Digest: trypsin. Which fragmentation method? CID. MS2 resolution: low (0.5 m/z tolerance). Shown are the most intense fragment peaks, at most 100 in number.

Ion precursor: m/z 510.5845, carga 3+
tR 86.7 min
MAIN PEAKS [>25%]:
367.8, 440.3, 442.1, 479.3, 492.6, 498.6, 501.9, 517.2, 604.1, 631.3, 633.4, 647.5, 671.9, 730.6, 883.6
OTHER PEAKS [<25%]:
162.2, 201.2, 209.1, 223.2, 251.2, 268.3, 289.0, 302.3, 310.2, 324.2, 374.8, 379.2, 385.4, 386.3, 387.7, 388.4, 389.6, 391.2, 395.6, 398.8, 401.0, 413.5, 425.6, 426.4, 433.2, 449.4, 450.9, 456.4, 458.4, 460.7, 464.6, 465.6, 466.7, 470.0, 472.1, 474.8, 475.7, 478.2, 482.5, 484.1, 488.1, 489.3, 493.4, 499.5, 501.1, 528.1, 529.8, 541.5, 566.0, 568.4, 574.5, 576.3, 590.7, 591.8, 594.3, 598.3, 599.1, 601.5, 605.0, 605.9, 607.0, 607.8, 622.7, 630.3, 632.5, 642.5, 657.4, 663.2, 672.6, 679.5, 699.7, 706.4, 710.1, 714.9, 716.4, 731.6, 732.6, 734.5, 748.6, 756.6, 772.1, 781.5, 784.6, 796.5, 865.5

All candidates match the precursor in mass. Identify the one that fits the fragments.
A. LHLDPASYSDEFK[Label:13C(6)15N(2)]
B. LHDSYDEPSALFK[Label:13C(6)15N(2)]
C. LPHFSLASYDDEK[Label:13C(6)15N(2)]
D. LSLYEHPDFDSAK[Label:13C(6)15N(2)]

The answer is A, LHLDPASYSDEFK[Label:13C(6)15N(2)]. Looking at matched b and y ions, we get 17 for A, 4 for B, 4 for C and 3 for D.

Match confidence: 99%
Explained peaks:
223.2 a2
251.2 b2
302.3 y2
324.2 b6^2+
367.8 b7^2+
398.8 y6^2+
440.3 b8-H2O^2+
442.1 y7^2+
449.4 b8^2+
479.3 b4
492.6 b9^2+
541.5 b10-H2O^2+
576.3 b5
633.4 y5
647.5 b6
734.5 b7
796.5 y6